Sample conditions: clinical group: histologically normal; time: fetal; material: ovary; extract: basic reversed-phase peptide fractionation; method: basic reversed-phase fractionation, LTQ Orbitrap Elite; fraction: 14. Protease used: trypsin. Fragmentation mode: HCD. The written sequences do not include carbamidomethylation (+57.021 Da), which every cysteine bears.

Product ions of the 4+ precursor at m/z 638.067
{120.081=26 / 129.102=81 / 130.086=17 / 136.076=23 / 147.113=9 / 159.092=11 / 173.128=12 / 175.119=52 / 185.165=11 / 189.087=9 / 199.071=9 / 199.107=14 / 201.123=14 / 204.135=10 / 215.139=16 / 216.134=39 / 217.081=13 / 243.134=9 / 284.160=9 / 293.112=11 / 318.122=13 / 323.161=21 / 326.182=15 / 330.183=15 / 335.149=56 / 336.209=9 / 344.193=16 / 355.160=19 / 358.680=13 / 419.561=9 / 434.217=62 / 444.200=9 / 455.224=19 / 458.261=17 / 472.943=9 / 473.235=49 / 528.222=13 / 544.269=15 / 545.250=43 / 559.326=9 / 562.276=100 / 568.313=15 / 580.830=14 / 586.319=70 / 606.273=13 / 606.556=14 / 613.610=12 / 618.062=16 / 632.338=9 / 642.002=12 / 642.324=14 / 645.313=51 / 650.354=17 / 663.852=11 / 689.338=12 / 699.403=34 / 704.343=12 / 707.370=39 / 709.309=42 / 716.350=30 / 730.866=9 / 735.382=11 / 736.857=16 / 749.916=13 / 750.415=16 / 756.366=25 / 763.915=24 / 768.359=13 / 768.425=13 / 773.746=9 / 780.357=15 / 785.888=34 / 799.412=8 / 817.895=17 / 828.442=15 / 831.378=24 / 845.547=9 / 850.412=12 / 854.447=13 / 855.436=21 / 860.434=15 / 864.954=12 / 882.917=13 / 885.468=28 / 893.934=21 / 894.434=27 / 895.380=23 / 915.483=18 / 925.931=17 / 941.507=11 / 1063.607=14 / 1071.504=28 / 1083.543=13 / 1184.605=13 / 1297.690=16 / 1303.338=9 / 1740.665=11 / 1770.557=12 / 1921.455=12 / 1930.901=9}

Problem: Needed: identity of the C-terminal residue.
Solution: Arginine, i.e. R.

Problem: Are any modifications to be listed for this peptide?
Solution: Yes, the peptide is modified: oxidation on M18.

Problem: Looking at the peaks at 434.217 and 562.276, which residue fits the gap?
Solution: The spacing comes out at 128.059. That corresponds to glutamine (Q), residue mass 128.059.

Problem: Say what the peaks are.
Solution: 175.12 = y1 | 335.15 = y2 | 434.22 = y3 | 562.28 = y4 | 709.31 = y5 | 355.16 = y5^2 | 780.36 = y6 | 895.38 = y7 | 768.36 = y12^2 | 817.90 = y13^2 | 925.93 = y15^2 | 344.19 = b4 | 473.24 = b5 | 586.32 = b6 | 699.40 = b7 | 915.48 = b9 | 650.35 = b12^2 | 707.37 = b13^2 | 763.92 = b14^2 | 885.47 = b16^2 | 318.12 = y2-NH3 | 544.27 = y4-H2O | 545.25 = y4-NH3 | 645.31 = y5-CH4SO | 323.16 = y5-CH4SO^2 | 716.35 = y6-CH4SO | 831.38 = y7-CH4SO | 785.89 = y13-CH4SO^2 | 893.93 = y15-CH4SO^2 | 326.18 = b4-H2O | 455.22 = b5-H2O | 568.31 = b6-H2O | 768.43 = b8-H2O | 173.13 = internal-LS-CO | 189.09 = internal-SE-CO | 199.07 = internal-SE-H2O | 201.12 = internal-LS | 215.14 = internal-EI-CO | 216.13 = internal-SK | 217.08 = internal-SE | 243.13 = internal-EI | 458.26 = internal-SKEI | 894.43 = y15-CH4SO^2 isotope

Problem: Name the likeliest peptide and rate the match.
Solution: GASKEILSEVERNLQDAM(+15.99)QVCR - high